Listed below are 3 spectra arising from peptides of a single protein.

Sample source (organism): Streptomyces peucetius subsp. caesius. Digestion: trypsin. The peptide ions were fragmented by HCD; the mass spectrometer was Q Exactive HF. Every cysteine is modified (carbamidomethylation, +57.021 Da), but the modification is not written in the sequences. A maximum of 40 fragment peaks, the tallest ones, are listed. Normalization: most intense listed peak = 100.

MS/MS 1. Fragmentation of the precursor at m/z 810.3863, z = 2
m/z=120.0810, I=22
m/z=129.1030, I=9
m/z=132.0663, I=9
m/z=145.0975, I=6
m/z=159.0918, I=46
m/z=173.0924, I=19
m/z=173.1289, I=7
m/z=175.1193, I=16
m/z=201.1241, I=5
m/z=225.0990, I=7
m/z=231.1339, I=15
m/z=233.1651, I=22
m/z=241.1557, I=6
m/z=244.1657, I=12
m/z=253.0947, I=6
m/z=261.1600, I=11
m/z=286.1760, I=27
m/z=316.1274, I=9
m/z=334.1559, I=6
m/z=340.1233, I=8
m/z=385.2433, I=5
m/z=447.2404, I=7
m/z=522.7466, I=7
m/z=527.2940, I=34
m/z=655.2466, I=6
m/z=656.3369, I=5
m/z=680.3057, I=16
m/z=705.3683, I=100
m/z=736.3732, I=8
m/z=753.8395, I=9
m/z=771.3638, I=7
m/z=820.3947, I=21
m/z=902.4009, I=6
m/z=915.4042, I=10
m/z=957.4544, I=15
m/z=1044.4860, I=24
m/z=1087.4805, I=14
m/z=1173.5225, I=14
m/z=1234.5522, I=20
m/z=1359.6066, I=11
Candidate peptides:
1) LFWESHDPTQGFR: firm
Interpreted peaks:
705.3683,y6
159.0918,Imm-W
1044.4860,y9
120.0810,Imm-F
233.1651,a2
820.3947,y7
680.3057,y11++
175.1193,y1
957.4544,y8
1173.5225,y10
261.1600,b2
1359.6066,y11
915.4042,b7
316.1274,internal WE
753.8395,y12++
340.1233,internal SHD
447.2404,b3
522.7466,y9++
225.0990,internal SH
334.1559,internal FW
253.0947,internal HD

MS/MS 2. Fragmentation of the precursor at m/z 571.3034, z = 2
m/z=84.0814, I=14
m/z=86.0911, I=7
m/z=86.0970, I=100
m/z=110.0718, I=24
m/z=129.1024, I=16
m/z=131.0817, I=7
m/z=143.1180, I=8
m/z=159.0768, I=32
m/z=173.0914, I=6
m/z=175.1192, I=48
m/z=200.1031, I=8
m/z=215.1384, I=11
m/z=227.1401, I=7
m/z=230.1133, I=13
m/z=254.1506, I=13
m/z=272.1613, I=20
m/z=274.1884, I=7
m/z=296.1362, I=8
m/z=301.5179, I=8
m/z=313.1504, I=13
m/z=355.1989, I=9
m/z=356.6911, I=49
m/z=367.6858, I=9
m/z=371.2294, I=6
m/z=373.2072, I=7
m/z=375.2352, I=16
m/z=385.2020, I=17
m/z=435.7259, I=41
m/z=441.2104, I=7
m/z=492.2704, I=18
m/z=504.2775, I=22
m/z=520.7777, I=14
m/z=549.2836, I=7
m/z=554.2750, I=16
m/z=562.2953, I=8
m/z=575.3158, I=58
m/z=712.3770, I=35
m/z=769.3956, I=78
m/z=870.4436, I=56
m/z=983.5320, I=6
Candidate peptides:
1) TGLTGHAETVR: firm
Interpreted peaks:
86.0970,Imm-L/I
769.3956,y7
575.3158,y5
870.4436,y8
356.6911,y6++
175.1192,y1
435.7259,y8++
712.3770,y6
159.0768,b2
110.0718,Imm-H
504.2775,y4
272.1613,b3
492.2704,y9++
385.2020,y7++
375.2352,y3
520.7777,y10++
254.1506,b3-H2O
215.1384,internal LT
355.1989,b4-H2O
562.2953,prec-H2O++
296.1362,internal TGH
131.0817,a2
549.2836,b6-H2O
373.2072,b4
274.1884,y2
983.5320,y9

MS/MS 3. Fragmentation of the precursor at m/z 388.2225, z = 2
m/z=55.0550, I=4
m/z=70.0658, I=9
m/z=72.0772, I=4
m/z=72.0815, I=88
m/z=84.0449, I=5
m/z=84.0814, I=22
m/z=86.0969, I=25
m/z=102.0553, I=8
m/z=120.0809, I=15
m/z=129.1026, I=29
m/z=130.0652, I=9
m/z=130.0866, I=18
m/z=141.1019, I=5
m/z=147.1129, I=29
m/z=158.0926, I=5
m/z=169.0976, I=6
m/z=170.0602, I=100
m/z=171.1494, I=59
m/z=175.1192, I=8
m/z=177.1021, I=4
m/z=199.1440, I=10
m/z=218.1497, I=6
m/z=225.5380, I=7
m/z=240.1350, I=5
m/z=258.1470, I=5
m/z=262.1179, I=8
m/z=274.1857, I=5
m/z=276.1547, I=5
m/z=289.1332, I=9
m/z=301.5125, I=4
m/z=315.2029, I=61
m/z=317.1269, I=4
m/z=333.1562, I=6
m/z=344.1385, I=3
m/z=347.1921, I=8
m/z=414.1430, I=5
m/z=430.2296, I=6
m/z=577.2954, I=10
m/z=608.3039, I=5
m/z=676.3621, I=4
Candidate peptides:
1) VVFDPAK: firm
Interpreted peaks:
72.0815,Imm-V
315.2029,y3
171.1494,a2
129.1026,y1-H2O
147.1129,y1
84.0814,Imm-K-NH3
130.0866,y1-NH3
120.0809,Imm-F
577.2954,y5
199.1440,b2
70.0658,Imm-P
430.2296,y4
169.0976,internal PA
218.1497,y2
141.1019,internal PA-CO
676.3621,y6

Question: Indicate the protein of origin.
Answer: Peptide methionine sulfoxide reductase MsrA (msrA, A0ABY6IAP7).

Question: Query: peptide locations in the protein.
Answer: TGLTGHAETVR (92-102), VVFDPAK (103-109), LFWESHDPTQGFR (118-130).

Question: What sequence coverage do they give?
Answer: They cover 14% of the protein, 31 of its 222 residues.